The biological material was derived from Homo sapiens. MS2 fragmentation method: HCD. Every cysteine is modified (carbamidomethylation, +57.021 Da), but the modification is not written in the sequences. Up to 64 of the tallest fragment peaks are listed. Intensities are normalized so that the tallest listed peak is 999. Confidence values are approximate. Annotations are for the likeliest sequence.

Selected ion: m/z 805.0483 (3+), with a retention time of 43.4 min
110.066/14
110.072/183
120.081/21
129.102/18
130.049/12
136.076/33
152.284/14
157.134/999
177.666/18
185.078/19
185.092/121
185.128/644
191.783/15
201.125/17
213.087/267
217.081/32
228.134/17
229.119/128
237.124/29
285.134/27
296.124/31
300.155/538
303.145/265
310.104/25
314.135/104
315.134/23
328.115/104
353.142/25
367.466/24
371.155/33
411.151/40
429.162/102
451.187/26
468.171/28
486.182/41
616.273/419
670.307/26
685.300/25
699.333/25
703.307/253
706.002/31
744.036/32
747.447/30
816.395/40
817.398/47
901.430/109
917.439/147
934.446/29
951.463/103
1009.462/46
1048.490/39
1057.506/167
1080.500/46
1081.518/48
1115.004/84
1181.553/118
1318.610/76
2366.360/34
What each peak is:
303.145  y2+
616.273  y5+
703.307  y6+
816.395  y7+
917.439  y8+
1080.500  y9+
1181.553  y10+
1318.610  y11+
951.463  y17++
1057.506  y19++
1115.004  y20++
185.128  b2+
300.155  b3+
670.307  b7+
285.134  y2-H2O+
685.300  y6-H2O+
1048.490  y19-H2O++
157.134  a2+
185.092  internal SP
201.125  internal LS
213.087  internal DP
217.081  internal DT
229.119  internal LD
296.124  internal PDT-H2O
314.135  internal PDT
328.115  internal DPD
371.155  internal PDTG
429.162  internal DPDT
110.072  imm. H
120.081  imm. F
136.076  imm. Y
Best candidate: ALDPDTGPNTLHTYTLSPSEHF (almost certain)
Formula: C107H157N27O37; Calculated mass: 2412.1234 Da; Mass error: -0.1 ppm; Intensity explained: 86%